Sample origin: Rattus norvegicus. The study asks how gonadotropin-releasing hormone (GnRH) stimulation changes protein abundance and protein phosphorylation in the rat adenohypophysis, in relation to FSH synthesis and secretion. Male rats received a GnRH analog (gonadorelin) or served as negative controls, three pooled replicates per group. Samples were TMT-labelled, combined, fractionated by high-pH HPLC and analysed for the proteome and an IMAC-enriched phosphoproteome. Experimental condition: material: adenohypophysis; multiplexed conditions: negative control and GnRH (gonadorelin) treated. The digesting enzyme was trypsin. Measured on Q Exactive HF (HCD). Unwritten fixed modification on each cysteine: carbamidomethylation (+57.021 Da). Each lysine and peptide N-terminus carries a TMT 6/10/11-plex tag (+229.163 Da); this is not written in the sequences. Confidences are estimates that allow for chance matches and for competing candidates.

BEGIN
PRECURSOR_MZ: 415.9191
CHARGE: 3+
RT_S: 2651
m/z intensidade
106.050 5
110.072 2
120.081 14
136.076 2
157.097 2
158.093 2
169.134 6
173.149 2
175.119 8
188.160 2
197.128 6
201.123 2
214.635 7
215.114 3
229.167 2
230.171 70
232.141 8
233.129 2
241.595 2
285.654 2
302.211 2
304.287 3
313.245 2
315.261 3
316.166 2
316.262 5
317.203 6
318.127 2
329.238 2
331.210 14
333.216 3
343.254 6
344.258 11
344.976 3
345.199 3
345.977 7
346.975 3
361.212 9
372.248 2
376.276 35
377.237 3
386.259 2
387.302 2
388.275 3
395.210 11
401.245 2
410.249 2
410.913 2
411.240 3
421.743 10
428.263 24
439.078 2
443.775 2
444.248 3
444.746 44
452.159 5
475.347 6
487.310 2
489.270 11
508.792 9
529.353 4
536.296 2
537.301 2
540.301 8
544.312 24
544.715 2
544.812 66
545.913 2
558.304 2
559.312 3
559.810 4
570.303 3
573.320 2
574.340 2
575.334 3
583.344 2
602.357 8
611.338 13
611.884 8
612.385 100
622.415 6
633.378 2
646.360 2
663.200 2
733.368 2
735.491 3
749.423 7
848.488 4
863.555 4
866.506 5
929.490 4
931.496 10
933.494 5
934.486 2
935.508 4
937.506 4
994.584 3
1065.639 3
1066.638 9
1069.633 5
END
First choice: PANQMVK
How sure: 0.85
Next best: none found
Modified residues: only the fixed ones | Theoretical neutral mass: 1244.7317 Da | Precursor mass error: +3.0 ppm | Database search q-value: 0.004 | Residues the ladder does not order: P1-A2, N3-M5
Peak annotations:
| m/z | ion |
|---|---|
| 230.171 | whole tag |
| 376.276 | y1 |
| 410.249 | precursor-NH3 3+ |
| 475.347 | y2 |
| 848.488 | y5 |